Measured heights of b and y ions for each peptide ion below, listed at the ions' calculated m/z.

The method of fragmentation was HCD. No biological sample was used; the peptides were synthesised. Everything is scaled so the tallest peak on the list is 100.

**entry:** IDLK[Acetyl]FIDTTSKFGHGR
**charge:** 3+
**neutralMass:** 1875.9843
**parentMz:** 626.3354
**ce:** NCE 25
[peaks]
(229.118, 22) <b2>;
(232.140, 1) <y2>;
(342.202, 7) <b3>;
(426.221, 4) <y4>;
(495.759, 13) <y9++>;
(512.308, 12) <b4>;
(553.273, 14) <y10++>;
(573.289, 5) <y5>;
(609.815, 28) <y11++>;
(659.376, 5) <b5>;
(683.349, 100) <y12++>;
(768.402, 57) <y13++>;
(788.416, 3) <y7>;
(824.944, 50) <y14++>;
(882.457, 52) <y15++>;
(889.464, 3) <y8>;
(990.512, 3) <y9>;
(1105.538, 4) <y10>;
(1218.623, 2) <y11>;
(1365.691, 1) <y12>
$$$$

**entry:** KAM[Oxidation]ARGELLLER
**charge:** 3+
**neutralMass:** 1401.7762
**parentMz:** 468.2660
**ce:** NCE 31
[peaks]
(175.119, 22) <y1>;
(200.139, 2) <b2>;
(265.668, 1) <y4++>;
(304.162, 4) <y2>;
(380.692, 3) <b7++>;
(417.246, 15) <y3>;
(437.234, 3) <b8++>;
(493.293, 2) <y8++>;
(493.776, 6) <b9++>;
(528.812, 17) <y9++>;
(530.330, 12) <y4>;
(550.318, 3) <b10++>;
(602.329, 34) <y10++>;
(614.840, 2) <b11++>;
(637.848, 100) <y11++>;
(772.456, 1) <y6>;
(829.478, 5) <y7>;
(873.461, 1) <b8>
$$$$

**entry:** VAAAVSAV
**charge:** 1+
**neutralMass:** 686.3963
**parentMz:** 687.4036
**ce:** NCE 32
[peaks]
(171.113, 13) <b2>;
(189.123, 7) <y2>;
(242.150, 51) <b3>;
(276.155, 6) <y3>;
(313.187, 100) <b4>;
(375.224, 4) <y4>;
(412.255, 15) <b5>;
(499.287, 7) <b6>;
(570.325, 4) <b7>
$$$$

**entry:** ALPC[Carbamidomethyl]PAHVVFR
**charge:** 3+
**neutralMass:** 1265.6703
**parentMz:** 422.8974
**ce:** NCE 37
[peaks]
(175.119, 36) <y1>;
(185.128, 17) <b2>;
(322.187, 18) <y2>;
(329.195, 49) <y5++>;
(364.714, 12) <y6++>;
(413.240, 21) <y7++>;
(421.256, 52) <y3>;
(493.255, 10) <y8++>;
(520.324, 65) <y4>;
(657.383, 41) <y5>;
(728.420, 30) <y6>;
(825.473, 100) <y7>;
(985.504, 8) <y8>
$$$$

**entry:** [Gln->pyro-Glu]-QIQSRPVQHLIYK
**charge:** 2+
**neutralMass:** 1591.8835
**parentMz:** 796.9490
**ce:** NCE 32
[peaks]
(147.113, 13) <y1>;
(225.123, 1) <b2>;
(310.176, 38) <y2>;
(353.182, 5) <b3>;
(423.260, 18) <y3>;
(460.751, 2) <b8++>;
(529.281, 100) <b9++>;
(536.344, 7) <y4>;
(585.823, 55) <b10++>;
(596.315, 8) <b5>;
(642.365, 23) <b11++>;
(673.403, 3) <y5>;
(723.896, 6) <b12++>;
(792.436, 8) <b7>;
(801.462, 2) <y6>;
(920.495, 43) <b8>;
(997.583, 3) <y8>;
(1057.554, 14) <b9>;
(1170.638, 11) <b10>;
(1283.722, 9) <b11>
$$$$

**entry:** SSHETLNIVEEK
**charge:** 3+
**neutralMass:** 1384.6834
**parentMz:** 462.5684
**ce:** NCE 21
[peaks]
(147.113, 3) <y1>;
(252.637, 8) <y4++>;
(271.614, 1) <b5++>;
(276.155, 10) <y2>;
(309.179, 10) <y5++>;
(312.130, 1) <b3>;
(328.156, 5) <b6++>;
(366.200, 9) <y6++>;
(385.177, 17) <b7++>;
(405.198, 41) <y3>;
(422.742, 1) <y7++>;
(441.173, 2) <b4>;
(441.719, 13) <b8++>;
(491.254, 2) <b9++>;
(504.266, 100) <y4>;
(542.221, 18) <b5>;
(617.350, 35) <y5>;
(655.305, 18) <b6>;
(731.393, 30) <y6>;
(769.348, 52) <b7>;
(882.432, 12) <b8>
$$$$